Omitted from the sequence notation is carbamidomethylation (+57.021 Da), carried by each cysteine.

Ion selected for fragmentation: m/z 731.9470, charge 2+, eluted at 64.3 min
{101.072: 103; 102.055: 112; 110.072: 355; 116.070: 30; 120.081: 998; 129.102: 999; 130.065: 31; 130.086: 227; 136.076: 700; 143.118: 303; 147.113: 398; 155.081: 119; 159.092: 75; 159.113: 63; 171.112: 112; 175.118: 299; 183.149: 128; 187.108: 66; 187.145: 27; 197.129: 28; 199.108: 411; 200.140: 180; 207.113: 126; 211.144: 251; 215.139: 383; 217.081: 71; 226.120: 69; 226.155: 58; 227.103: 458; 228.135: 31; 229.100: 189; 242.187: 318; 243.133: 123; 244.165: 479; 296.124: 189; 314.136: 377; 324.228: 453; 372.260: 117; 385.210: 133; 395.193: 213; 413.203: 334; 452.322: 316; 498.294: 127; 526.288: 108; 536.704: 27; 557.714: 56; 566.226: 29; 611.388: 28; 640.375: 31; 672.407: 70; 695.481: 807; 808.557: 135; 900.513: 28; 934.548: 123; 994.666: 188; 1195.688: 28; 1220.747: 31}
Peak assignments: y(1) = 147.113; y(2) = 244.165; y(3) = 372.260; y(6) = 695.481; y(7) = 808.557; y(9) = 994.666; b(2) = 243.133; y(1)-H2O = 129.102; y(1)-NH3 = 130.086; y(2)-H2O = 226.155; a(2) = 215.139; int PES-H2O = 296.124; int PES = 314.136; int IPI = 324.228; int PESV = 413.203; int PILK = 452.322; int PESVI = 526.288; immonium E = 102.055
Possible identities: {"LEPESVIPILKPK": "firm, 99%"}
Calculated monoisotopic mass: 1461.8807 Da; Precursor mass error: -0.8 ppm; Intensity explained: 47%; Bonds covered: 7 of 12; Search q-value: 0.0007; Order taken from the database: L1-E2, P3-E4, S5-V6, P8-L10

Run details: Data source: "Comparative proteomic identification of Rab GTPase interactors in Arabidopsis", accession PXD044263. Sample from Arabidopsis thaliana. The sample: strain: Col-0; material: roots; treatment: naphthyl acetic acid; dose: 5 µM; time: 3 days after treatment (17 days growth); medium: 0.3x Murashige and Skoog, 1% sucrose, liquid; extract: anti-GFP co-immunoprecipitation of crosslinked microsomes. Cleavage enzyme: trypsin. The instrument was Q Exactive.